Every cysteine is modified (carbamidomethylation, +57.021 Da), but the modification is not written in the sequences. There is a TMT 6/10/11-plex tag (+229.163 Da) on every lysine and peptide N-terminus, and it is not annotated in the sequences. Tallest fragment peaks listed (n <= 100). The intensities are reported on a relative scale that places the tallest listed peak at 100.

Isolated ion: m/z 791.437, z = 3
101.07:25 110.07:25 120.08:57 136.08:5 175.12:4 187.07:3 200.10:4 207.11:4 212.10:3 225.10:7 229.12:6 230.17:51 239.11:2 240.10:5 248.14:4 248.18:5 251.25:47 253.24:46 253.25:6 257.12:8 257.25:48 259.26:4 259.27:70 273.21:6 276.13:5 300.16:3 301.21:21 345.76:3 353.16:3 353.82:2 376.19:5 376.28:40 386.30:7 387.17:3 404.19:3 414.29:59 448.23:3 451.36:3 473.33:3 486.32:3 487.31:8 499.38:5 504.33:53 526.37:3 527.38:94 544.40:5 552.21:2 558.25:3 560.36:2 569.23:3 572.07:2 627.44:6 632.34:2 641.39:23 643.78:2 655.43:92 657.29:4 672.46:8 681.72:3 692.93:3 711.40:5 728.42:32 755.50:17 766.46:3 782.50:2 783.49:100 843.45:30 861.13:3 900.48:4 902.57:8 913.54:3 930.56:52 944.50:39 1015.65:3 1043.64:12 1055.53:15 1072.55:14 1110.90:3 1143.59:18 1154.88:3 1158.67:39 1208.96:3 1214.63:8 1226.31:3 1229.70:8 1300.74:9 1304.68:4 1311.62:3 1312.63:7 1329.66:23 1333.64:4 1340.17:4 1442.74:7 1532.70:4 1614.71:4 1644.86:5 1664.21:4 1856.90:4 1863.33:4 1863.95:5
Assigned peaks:
- 783.49: b5
- 527.38: b3
- 655.43: b4
- 414.29: b2
- 120.08: immonium F
- 504.33: y2
- 930.56: b6
- 230.17: intact tag
- 376.28: y1
- 1158.67: b8
- 944.50: y6
- 728.42: y4
- 843.45: y5
- 101.07: immonium Q
- 110.07: immonium H
- 641.39: y3
- 1329.66: y10
- 301.21: b1
- 1143.59: y8
- 755.50: a5
- 1055.53: y7-NH3
- 1072.55: y7
- 1043.64: b7
- 1300.74: b10
- 487.31: y2-NH3
- 257.12: int. QQ
- 1229.70: b9
- 902.57: a6
- 1214.63: y9
- 386.30: a2
- 1442.74: y11
- 225.10: int. SH
- 1312.63: y10-NH3
- 273.21: a1
- 229.12: int. ID
- 627.44: a4
- 376.19: int. FID
- 499.38: a3
- 1644.86: b13
- 276.13: int. QF
- 711.40: y4-NH3
- 248.14: int. QF-CO
- 200.10: int. AQ
- 913.54: b6-NH3
- 300.16: int. IDA
- 187.07: int. DA
- 1015.65: a7
- 766.46: b5-NH3
- 404.19: int. QQF
- 353.16: int. SHQ
- 486.32: y2-H2O
Shortlist:
1. ALIQQFIDAAQTDSHQK (99%)
Chemical formula: C99[13C]8H172N26[15N]2O32
Theoretical neutral mass: 2371.2902 Da
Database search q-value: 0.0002
Taxon: Mytilus galloprovincialis
Measured neutral mass: 2371.289 Da
Order taken from the database: none

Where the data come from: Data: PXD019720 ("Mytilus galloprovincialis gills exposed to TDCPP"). The material is from Mytilus galloprovincialis. Conditions of this sample: run type: fraction series; material: gills; mixed conditions: control, solvent control (acetone) and TDCPP 10 µg/L at 7 and 28 days; extract: high pH reversed-phase peptide fraction; fraction: fraction 7. The proteins underwent trypsin digestion. Mass spectrometer used: LTQ Orbitrap Elite.